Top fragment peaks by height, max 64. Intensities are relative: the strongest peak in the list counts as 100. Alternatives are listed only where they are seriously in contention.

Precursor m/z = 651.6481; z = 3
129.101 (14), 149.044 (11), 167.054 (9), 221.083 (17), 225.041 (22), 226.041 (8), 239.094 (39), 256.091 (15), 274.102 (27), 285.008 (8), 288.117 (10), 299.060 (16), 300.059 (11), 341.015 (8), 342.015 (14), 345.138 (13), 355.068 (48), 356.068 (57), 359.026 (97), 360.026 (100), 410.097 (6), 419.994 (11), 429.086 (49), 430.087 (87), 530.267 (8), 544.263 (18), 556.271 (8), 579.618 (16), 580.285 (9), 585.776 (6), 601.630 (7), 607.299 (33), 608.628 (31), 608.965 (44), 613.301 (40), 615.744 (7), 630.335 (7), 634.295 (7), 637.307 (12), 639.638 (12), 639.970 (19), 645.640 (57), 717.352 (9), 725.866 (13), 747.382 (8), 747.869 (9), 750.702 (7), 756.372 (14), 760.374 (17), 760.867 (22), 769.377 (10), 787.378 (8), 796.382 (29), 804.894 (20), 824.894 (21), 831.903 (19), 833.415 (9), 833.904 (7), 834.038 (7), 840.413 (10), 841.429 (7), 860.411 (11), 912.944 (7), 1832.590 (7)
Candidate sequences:
#1 (ac)-SSGAASGTGRGRPRGGGPGPGD, 0.90
Elemental formula: C76H125N31O30
Matched intensity: 34%
Cleavages seen: 9 of 21
Order not shown by the fragments: A5-S6, G7-R12, P13-G17, P20-D22
Labelled peaks:
129.101 14 ?
149.044 11 ?
167.054 9 ?
221.083 17 ?
225.041 22 ?
226.041 8 ?
239.094 39 ?
256.091 15 b3-H2O
274.102 27 b3
285.008 8 ?
288.117 10 y3
299.060 16 ?
300.059 11 ?
341.015 8 ?
342.015 14 ?
345.138 13 b4
355.068 48 ?
356.068 57 ?
359.026 97 ?
360.026 100 ?
410.097 6 ?
419.994 11 ?
429.086 49 ?
430.087 87 ?
530.267 8 ?
544.263 18 b12 2+
556.271 8 ?
579.618 16 y20 3+
580.285 9 ?
585.776 6 ?
601.630 7 ?
607.299 33 ?
608.628 31 y21 3+
608.965 44 y21 3+ iso1
613.301 40 ?
615.744 7 ?
630.335 7 ?
634.295 7 ?
637.307 12 ?
639.638 12 ?
639.970 19 ?
645.640 57 parent-H2O 3+
717.352 9 y16-NH3 2+
725.866 13 y16 2+
747.382 8 ?
747.869 9 b17-NH3 2+
750.702 7 ?
756.372 14 b17 2+
760.374 17 y17-H2O 2+
760.867 22 y17-NH3 2+
769.377 10 ?
787.378 8 ?
796.382 29 b18-NH3 2+
804.894 20 b18 2+
824.894 21 b19-NH3 2+
831.903 19 y19-NH3 2+
833.415 9 b19 2+
833.904 7 b19 2+ iso1
834.038 7 ?
840.413 10 y19 2+
841.429 7 ?
860.411 11 y20-NH3 2+
912.944 7 ?
1832.590 7 ?

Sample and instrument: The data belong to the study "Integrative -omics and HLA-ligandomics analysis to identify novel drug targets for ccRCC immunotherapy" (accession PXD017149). The origin of the sample is Homo sapiens. Sample conditions: material: tumor tissue; clinical group: clear cell renal cell carcinoma; extract: HLA class II peptides (Tü39 and L243 immunoprecipitation). There was no protease digestion in this experiment. Instrument: LTQ Orbitrap (fragmentation by HCD).